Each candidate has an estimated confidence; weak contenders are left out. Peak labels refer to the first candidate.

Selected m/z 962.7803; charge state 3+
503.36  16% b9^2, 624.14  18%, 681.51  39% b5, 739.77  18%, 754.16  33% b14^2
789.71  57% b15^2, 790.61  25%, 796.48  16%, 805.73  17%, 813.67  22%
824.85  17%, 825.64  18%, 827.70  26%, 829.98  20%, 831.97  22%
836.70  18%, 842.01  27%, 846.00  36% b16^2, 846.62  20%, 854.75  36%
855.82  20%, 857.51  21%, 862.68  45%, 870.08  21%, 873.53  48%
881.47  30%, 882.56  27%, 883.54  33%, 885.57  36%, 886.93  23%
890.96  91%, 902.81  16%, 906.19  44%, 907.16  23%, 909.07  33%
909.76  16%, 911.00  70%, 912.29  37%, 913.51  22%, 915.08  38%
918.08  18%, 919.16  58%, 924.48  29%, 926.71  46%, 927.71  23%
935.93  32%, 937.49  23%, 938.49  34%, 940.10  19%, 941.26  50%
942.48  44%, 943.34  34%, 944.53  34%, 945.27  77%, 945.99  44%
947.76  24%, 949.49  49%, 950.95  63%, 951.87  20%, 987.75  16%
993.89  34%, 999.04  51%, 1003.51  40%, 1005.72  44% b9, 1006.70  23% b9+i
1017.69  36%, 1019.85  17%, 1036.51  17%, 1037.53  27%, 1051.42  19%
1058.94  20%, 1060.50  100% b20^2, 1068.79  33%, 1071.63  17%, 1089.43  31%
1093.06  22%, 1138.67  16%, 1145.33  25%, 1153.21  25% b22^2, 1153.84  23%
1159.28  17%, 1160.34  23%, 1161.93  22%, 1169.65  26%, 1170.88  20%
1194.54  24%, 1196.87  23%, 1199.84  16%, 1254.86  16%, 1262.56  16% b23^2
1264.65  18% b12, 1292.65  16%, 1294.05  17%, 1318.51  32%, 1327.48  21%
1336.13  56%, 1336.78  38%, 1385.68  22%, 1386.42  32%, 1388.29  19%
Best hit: WHEDIPAGVSTALEALENANGEW(+31.99)M(+15.99)VV
P(correct): 35%
Other contenders: none
Neutral mass: 2885.319 Da

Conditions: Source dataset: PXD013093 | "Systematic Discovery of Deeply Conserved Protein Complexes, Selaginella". Material from Selaginella moellendorffii was analysed. Proteins were proteolysed with trypsin. These spectra were measured on Orbitrap Fusion Lumos. MS2 resolution: low (0.5 m/z tolerance).